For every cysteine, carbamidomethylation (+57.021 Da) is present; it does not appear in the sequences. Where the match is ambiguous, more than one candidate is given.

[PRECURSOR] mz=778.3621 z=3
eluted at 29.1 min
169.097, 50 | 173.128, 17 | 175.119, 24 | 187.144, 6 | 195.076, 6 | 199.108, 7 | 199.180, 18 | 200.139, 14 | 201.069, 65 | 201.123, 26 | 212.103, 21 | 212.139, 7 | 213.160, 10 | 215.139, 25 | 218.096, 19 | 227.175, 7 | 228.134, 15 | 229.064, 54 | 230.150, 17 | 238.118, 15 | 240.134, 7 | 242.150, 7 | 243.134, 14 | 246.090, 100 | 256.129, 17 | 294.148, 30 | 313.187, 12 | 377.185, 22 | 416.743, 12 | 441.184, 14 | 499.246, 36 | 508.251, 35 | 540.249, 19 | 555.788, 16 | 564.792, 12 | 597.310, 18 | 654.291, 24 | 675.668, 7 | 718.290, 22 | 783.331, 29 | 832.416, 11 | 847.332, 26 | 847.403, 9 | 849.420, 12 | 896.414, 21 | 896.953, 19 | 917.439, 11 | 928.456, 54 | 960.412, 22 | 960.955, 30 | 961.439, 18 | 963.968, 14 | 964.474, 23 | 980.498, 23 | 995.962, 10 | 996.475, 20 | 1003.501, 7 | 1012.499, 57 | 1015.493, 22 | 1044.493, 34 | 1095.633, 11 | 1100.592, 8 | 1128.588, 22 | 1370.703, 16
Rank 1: MNPASANRPAYSILENYM[+15.9949]M[+15.9949]K, high
PTMs: oxidation on M18 and oxidation on M19 | Theoretical neutral mass: 2332.0650 Da | Mass error: -0.2 ppm | Matched intensity: 44% | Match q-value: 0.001 | Taxon: Roseburia intestinalis | Order not fixed by the main ion series: M1-N2, A4-I13, N16-Y17, M19-K20
Annotation:
* 294.15 = y2 +M[+15.9949]K
* 441.18 = y3 +M[+15.9949]
* 718.29 = y5 +NY
* 847.33 = y6 +E
* 960.41 = y7 +L
* 995.96 = y17++
* 1044.49 = y18++ +P
* 246.09 = b2 +MN
* 230.15 = y2-CH4SO
* 377.19 = y3-CH4SO
* 540.25 = y4-CH4SO
* 654.29 = y5-CH4SO
* 783.33 = y6-CH4SO
* 896.41 = y7-CH4SO
* 963.97 = y17-CH4SO++
* 1012.50 = y18-CH4SO++
* 229.06 = b2-NH3
* 218.10 = a2
* 238.12 = int(PAS-H2O)
* 256.13 = int(PAS)
* 597.31 = int(PASANR)
* 964.47 = y17-CH4SO++ isotope

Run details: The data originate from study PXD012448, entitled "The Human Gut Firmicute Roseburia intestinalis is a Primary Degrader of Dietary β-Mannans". Organism of origin: Roseburia intestinalis L1-82. Mid-exponential cultures; bead-beating lysis, TCA precipitation, SDS-PAGE cut into five slices, in-gel tryptic digestion, C18 ZipTip desalting; nanoLC-MS/MS on Q Exactive; MaxQuant label-free quantification. Experimental condition: strain: L1-82; genome: PRJNA30005; medium: YCFA with 0.5% glucose; time: mid-exponential phase. The proteins had been digested by trypsin. For these measurements the instrument was Q Exactive and fragmentation was done by HCD.